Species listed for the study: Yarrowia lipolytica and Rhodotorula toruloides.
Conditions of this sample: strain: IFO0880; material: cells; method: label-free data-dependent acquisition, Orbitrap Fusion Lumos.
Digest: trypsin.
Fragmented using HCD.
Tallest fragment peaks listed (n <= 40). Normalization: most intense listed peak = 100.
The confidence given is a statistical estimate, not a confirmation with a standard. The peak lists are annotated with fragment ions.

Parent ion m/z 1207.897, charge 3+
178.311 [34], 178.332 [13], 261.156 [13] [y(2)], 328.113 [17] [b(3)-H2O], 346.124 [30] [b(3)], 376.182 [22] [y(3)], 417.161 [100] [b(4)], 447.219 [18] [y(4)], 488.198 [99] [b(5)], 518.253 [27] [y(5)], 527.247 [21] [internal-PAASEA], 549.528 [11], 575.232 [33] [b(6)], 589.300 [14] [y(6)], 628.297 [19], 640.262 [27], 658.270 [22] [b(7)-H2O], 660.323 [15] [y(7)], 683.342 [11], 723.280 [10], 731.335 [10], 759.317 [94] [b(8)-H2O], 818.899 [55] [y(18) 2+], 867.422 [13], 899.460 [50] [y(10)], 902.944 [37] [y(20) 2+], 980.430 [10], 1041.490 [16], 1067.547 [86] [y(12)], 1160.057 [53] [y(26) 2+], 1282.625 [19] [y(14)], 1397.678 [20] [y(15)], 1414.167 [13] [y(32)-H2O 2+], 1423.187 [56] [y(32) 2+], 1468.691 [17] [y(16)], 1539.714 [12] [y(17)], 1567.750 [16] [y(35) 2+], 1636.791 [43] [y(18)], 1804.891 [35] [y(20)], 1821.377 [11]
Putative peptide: (+42.01)-STDAASTTPAASEAPATASSPAPAADNTPAPAAAAAADNK
ID confidence: 0.99
Alternatives: -
Elemental formula: C149H237N43O62 | Calculated monoisotopic mass: 3620.6714 Da | Share of listed intensity explained: 85% | Bond coverage: 20 of 39 | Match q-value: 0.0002 | Precursor neutral mass: 3620.669 Da | Stretches of unproven order: S1-D3, P9-A14, P15-S20, P21-A22, N27-T28, P29-A30, P31-A33, N39-K40